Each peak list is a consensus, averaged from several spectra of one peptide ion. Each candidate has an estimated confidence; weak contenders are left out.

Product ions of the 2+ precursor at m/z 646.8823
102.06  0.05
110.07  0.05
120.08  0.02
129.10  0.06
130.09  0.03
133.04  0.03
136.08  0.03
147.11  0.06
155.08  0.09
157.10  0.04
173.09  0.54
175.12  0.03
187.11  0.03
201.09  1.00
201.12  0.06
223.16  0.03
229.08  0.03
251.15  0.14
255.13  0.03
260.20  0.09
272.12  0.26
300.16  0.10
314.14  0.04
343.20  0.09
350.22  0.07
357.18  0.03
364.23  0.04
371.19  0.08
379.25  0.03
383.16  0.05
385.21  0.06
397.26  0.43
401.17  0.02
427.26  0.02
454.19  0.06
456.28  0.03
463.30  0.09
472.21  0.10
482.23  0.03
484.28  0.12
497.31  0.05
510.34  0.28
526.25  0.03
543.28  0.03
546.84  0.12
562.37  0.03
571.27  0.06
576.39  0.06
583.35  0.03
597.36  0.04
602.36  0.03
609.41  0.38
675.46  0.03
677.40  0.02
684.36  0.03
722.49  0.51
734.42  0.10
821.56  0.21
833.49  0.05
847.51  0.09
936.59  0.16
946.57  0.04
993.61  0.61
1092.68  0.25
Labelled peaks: y1 (147.11), y2 (260.20), y3 (397.26), y4 (510.34), y5 (609.41), y6 (722.49), y7 (821.56), y8 (936.59), y9 (993.61), y9++ (497.31), y10 (1092.68), y10++ (546.84), b2 (201.09), b3 (300.16), b4 (357.18), b5 (472.21), b6 (571.27), b7 (684.36), y1-H2O (129.10), y1-NH3 (130.09), y3-H2O (379.25), y11-H2O++ (602.36), b5-H2O (454.19), a2 (173.09), a6 (543.28), int. VG (157.10), int. IH-CO (223.16), int. IH (251.15), int. VGD (272.12), int. VIH (350.22), int. IHL (364.23), int. VGDV (371.19), int. GDVI (385.21), int. EVGD (401.17), int. DVIV (427.26), int. IVIH (463.30), imm. E (102.06), imm. H (110.07)
Sequences that fit:
- AEVGDVIVIHLK (prob. 99%)
Mods: none
Formula: C59H101N15O17
Cleavages seen: 10 of 11
Organism: Homo sapiens

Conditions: Species: Homo sapiens. Fragmentation was done with HCD.